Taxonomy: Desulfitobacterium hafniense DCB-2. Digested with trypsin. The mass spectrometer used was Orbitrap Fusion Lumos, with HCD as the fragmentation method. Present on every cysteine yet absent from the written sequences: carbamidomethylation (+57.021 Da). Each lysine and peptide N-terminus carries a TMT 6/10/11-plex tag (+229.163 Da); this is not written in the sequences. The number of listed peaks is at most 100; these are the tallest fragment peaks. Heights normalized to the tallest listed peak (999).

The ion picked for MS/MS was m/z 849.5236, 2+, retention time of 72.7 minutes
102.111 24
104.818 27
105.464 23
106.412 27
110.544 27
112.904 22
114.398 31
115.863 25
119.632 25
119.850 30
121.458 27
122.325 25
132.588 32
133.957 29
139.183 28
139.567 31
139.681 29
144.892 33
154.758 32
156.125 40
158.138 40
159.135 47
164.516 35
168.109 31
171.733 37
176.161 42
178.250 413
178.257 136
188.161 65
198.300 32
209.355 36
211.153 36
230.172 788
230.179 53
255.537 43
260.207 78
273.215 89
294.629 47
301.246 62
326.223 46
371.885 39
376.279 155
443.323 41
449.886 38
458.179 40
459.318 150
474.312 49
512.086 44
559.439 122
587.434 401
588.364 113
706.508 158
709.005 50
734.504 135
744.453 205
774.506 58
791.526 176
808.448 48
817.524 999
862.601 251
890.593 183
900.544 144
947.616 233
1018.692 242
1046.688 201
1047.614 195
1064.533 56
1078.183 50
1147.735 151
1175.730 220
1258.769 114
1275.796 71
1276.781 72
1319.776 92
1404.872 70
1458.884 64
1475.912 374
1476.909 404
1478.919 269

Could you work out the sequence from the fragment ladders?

The 2+ precursor at m/z 849.5236 corresponds to a neutral mass of 1697.033 Da.

b ions: N-terminus first, starting mass one proton (1.007):
b1 587.434: +586.427 = K(+229.16) with the terminal +229.16
b2 734.504: +147.070 = F
b3 791.526: +57.022 = G
b4 890.593: +99.067 = V
b5 947.616: +57.023 = G
b6 1046.688: +99.072 = V
b7 1175.730: +129.042 = E
Step from the final b ion to the whole peptide (MH+ - H2O): 504.30 = a gap (could be K(+229.16) + M(+15.99), in either order)

These steps get as far as KFGVGVE<504.30>, leaving the gaps open.

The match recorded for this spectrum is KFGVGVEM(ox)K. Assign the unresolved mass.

504.30 Da is M(ox)K(tmt), whose residues add up to 504.293.
Its calculated mass is 1697.015 Da, and the precursor gives 1697.033.

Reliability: 0.99
Peak labels: whole tag 230.172, y1 376.279, y2-CH4SO 459.318, b5++ 474.312, a1 559.439, b1 587.434, b7++ 588.364, a2 706.508, b2 734.504, y5-CH4SO 744.453, b3-NH3 774.506, b3 791.526, y5 808.448, parent-CH4SO++ 817.524, a4 862.601, b4 890.593, y7-CH4SO 900.544, b5 947.616, a6 1018.692, b6 1046.688, y8-CH4SO 1047.614, a7 1147.735, b7 1175.730, b8-CH4SO 1258.769